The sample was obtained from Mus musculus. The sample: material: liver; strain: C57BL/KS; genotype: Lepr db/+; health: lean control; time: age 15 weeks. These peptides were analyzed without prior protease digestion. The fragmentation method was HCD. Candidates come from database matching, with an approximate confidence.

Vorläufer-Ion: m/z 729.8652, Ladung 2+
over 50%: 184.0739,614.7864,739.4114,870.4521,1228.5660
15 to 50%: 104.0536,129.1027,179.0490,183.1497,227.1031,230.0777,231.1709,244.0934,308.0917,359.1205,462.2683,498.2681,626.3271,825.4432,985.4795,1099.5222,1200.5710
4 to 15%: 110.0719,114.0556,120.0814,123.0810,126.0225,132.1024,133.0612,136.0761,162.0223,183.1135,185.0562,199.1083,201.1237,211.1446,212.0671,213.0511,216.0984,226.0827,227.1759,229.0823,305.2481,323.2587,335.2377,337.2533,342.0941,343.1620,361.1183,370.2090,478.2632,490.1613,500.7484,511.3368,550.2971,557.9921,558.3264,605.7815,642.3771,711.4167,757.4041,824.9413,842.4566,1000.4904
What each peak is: 132.1024: y1+, 231.1709: y2+, 114.0556: b1+, 229.0823: b2+, 498.2681: b4+, 626.3271: b5+, 739.4114: b6+, 370.2090: b6++, 870.4521: b7+, 985.4795: b8+, 1099.5222: b9+, 1228.5660: b10+, 614.7864: b10++, 605.7815: b10-H2O++, 711.4167: a6+, 842.4566: a7+, 1200.5710: a10+, 216.0984: NE-CO internal, 226.0827: NE-H2O internal, 230.0777: DN internal, 244.0934: NE internal, 343.1620: NEV internal, 359.1205: DNE internal, 361.1183: MDN internal, 490.1613: MDNE internal, 511.3368: LRQL internal, 104.0536: immonium M
Proposed sequence: [Acetyl]-ADLRQLMDNEVL (prob. 0.99)
Formula: C61H103N17O22S
Calculated mass: 1457.7184 Da
Precursor error: -1.8 ppm
Matched intensity: 61%
Cleavages seen: 10 of 11
Organism: Mus musculus